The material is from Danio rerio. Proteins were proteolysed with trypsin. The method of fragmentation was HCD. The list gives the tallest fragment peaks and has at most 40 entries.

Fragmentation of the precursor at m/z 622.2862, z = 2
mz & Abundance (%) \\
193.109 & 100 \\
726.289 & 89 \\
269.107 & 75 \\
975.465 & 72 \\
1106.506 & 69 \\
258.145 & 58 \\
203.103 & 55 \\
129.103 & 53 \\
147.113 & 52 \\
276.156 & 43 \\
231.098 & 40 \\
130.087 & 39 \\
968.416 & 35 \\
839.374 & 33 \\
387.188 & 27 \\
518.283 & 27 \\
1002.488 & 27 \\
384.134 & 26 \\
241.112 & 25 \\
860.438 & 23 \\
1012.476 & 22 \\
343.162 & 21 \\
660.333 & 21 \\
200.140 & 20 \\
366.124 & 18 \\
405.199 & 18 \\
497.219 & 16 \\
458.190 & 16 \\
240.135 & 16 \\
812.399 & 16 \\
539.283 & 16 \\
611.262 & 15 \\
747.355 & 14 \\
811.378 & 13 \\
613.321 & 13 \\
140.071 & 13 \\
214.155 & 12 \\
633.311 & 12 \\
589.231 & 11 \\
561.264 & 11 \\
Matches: {"HMDLNDLEEK": 0.99}
PTMs: none; Elemental formula: C51H82N14O20S; Matched intensity: 69%; Bonds covered: 9 of 9; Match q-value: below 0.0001; From protein: 2-amino-3-ketobutyrate coenzyme A ligase, mitochondrial (gcat, Q6NWC4); Residues: 217-226; Species: Danio rerio; Precursor neutral mass: 1242.558 Da; Order taken from the database: none
Assignments: 129.103: y1-H2O | 130.087: y1-NH3 | 147.113: y1 | 241.112: a2 | 258.145: y2-H2O | 269.107: b2 | 276.156: y2 | 343.162: internal DLN | 366.124: b3-H2O | 384.134: b3 | 387.188: y3-H2O | 405.199: y3 | 458.190: internal DLND | 497.219: b4 | 518.283: y4 | 611.262: b5 | 633.311: y5 | 726.289: b6 | 747.355: y6 | 811.378: a7 | 839.374: b7 | 860.438: y7 | 968.416: b8 | 975.465: y8 | 1106.506: y9